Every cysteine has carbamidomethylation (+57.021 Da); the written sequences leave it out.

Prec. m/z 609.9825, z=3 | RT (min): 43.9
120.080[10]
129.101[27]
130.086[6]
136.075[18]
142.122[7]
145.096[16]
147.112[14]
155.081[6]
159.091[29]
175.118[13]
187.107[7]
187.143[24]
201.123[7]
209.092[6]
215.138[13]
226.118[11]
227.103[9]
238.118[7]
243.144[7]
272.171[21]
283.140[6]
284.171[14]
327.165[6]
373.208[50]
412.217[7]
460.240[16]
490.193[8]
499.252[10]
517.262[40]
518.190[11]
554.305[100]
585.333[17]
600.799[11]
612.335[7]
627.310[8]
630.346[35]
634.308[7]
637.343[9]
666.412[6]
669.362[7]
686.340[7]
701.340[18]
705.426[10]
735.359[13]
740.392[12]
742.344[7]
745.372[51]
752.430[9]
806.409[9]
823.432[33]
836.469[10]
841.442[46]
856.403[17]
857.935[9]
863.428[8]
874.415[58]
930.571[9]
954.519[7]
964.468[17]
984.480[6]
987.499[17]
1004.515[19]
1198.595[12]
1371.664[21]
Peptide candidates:
  LTNKPN(deam)ATIEDIGSPEK (confidence 0.95)
Monoisotopic mass: 1826.9262 Da
Error: -0.3 ppm
Share of listed intensity explained: 55%
Cleavages seen: 13 of 16
Protein: PsbP domain-containing protein 6 (KIW84_032724, A0A9D4XYQ7)
Species: Pisum sativum
Precursor neutral mass: 1826.926 Da
Order not fixed by the main ion series: N3-K4, P5-N6, P15-E16
Peak labels:
129.101 → y1-18
130.086 → y1-17
147.112 → y1
187.107 → y3(2+)
187.143 → a2
209.092 → internal-PE-18
215.138 → b2
227.103 → internal-PE
243.144 → internal-NK
373.208 → y3
412.217 → b8-18(2+)
460.240 → y4
499.252 → y5-18
517.262 → y5
612.335 → y6-18
630.346 → y6
669.362 → b6
686.340 → y13(2+)
740.392 → b7
745.372 → y7
823.432 → b8-18
841.442 → b8
856.403 → y8-18
857.935 → y16(2+)
874.415 → y8
954.519 → b9
987.499 → y9
1198.595 → b11
1371.664 → y13

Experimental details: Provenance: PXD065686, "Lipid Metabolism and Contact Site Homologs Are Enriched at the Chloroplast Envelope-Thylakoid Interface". In terms of species, the sample is from Lathyrus oleraceus. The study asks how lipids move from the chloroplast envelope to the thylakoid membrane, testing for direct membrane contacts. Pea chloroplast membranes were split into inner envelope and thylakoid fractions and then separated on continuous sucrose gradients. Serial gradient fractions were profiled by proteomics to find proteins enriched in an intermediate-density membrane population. The sample: material: chloroplast membrane fraction; extract: sucrose gradient membrane fraction, in-gel tryptic digest. For digestion, trypsin was used. Instrument: Orbitrap Eclipse.